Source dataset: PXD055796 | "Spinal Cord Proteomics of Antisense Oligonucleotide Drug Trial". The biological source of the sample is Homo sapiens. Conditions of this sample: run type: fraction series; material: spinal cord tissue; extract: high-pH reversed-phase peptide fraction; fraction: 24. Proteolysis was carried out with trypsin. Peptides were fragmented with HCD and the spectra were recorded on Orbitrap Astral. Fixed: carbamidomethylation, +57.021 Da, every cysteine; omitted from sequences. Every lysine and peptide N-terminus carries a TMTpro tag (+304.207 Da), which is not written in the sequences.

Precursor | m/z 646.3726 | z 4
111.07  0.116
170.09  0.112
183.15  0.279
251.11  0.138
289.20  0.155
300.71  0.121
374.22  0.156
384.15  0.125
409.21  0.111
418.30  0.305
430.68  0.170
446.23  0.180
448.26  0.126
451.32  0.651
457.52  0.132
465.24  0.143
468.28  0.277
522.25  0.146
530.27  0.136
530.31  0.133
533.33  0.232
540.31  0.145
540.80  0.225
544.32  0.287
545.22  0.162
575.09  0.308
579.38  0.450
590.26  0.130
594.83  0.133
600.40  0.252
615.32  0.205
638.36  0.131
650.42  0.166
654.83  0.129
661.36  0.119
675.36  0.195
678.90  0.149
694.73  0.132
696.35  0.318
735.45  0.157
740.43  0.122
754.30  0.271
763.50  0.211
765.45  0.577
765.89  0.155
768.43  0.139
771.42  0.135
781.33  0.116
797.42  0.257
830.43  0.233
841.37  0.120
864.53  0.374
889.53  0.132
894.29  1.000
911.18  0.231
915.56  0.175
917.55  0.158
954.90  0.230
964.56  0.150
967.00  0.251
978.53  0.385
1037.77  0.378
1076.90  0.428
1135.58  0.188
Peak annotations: y1 +K 451.32 | y2 +Q 579.38 | y3 +A 650.42 | y4 +L 763.50 | b1 +I 418.30 | b4 +LSM(ox) 765.45 | b5 +V 864.53 | b3-H2O 600.40
Peptide candidates:
- ILSM(ox)VNTDDVNAIILAQK, probable
Modified residues: oxidation on M4 | Chemical formula: C101[13C]14H198N24[15N]4O35S | Theoretical neutral mass: 2581.4646 Da | Intensity explained: 21% | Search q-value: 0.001 | Species: Homo sapiens | Order not shown by the fragments: L2-M4, N6-I14